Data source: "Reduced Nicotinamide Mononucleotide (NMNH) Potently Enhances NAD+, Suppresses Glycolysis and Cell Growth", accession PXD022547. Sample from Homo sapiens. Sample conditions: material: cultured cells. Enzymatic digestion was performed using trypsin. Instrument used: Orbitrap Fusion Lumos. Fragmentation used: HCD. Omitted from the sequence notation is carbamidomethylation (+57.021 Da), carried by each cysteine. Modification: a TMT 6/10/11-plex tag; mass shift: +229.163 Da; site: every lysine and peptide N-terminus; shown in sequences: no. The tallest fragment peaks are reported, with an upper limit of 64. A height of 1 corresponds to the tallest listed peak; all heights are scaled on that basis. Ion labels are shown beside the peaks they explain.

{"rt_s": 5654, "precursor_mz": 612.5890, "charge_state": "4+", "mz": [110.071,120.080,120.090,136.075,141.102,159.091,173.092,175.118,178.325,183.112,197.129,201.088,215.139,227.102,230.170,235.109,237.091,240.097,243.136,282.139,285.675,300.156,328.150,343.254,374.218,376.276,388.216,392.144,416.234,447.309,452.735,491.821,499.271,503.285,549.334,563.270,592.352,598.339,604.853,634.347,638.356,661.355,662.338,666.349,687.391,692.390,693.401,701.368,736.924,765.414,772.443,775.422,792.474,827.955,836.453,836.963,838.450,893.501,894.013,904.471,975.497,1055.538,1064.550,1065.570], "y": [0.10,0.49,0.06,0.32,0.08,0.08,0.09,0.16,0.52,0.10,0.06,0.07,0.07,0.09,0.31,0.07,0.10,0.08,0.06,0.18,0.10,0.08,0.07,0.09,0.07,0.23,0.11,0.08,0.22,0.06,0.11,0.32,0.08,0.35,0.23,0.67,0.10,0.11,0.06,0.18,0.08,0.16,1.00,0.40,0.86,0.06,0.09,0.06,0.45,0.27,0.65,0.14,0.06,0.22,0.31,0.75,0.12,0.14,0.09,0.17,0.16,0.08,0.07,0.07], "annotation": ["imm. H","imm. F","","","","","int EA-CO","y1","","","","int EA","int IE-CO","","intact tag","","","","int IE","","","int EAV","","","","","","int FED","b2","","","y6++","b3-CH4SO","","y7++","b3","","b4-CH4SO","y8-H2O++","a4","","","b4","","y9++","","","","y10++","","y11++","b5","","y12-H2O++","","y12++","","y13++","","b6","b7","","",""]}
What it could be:
  ADM(ox)VIEAVFEDLSLKHR [very strong, 99%]
Chemical formula: C103[13C]8H181N25[15N]2O32S; Theoretical neutral mass: 2446.3296 Da; Precursor error: -1.1 ppm; Explained intensity: 62%; Cleavages seen: 10 of 16; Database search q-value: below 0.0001; Species: Homo sapiens; Residues the ladder does not order: A1-D2, F9-E10, L12-H16